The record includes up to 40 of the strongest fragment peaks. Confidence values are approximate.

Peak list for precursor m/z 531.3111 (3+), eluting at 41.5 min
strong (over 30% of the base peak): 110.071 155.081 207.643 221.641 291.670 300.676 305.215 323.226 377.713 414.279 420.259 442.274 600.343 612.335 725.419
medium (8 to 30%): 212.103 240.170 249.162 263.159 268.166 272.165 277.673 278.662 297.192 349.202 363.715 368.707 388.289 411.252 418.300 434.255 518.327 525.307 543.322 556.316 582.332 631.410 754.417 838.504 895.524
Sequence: no reliable match
Precursor neutral mass: 1590.911 Da

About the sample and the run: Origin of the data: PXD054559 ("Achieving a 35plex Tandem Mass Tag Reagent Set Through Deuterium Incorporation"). Origin (species): Homo sapiens. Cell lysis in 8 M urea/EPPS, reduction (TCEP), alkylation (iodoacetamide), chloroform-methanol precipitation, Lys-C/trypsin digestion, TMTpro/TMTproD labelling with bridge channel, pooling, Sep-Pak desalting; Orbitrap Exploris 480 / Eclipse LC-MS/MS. Recorded for this sample: material: cells. Peptides were generated by digestion with trypsin. Precursor fragmentation: HCD.